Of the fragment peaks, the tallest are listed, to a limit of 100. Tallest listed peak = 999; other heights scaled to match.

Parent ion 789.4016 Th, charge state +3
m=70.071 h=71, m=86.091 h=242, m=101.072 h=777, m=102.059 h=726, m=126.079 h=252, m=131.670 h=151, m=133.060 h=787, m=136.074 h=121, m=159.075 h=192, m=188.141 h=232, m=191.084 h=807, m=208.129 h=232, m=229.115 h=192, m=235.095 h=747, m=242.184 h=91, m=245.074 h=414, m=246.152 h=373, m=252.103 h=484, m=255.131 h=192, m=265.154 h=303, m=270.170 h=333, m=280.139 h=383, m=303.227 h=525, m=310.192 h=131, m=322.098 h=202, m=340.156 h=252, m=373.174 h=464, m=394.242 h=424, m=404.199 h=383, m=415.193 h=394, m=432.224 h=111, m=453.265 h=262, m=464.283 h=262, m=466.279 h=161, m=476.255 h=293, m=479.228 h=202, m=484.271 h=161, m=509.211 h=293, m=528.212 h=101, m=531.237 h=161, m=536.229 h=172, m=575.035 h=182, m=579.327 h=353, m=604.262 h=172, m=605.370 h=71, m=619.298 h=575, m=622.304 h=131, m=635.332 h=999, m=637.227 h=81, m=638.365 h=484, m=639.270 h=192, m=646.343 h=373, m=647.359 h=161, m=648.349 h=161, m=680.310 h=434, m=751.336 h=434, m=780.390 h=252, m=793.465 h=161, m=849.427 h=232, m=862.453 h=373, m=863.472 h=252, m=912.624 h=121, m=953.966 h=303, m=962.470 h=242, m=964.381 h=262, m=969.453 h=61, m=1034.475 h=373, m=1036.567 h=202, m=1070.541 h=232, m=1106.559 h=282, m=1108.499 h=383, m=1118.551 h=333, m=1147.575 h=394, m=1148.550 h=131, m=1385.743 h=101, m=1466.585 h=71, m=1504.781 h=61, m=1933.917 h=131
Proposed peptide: NHQGVVNIDEIIDASDGIMVAR (high, 90%)
Formula: C99H164N30O35S
Theoretical neutral mass: 2365.1696 Da
Share of listed intensity explained: 20%
Backbone bonds with an ion: 8 of 21
Protein match: Pyruvate kinase (LOC552007, A0A7M7LRZ9)
Species: Apis mellifera
Cleavage: one end was not made by the enzyme
Fragment ions: y2+ 246.152; y4+ 476.255; y10+ 1034.475; y11+ 1147.575; y14+ 1504.781; b2+ 252.103; b6+ 635.332; b8+ 862.453; b10+ 1106.559; y12-NH3++ 622.304; imm Q 101.072

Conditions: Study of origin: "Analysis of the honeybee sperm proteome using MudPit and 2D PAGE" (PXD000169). Species: Apis mellifera. The study catalogues the proteins of honeybee sperm. Sperm was separated from seminal fluid of pooled ejaculates from sexually mature males and analysed by 2D PAGE with LC-MS of spots and by gel-free MudPIT. The sample: material: sperm; time: adult male, 2-3 weeks after emergence; method: MudPIT, strong cation exchange then C18, Agilent QTOF. Protease for the digest: trypsin.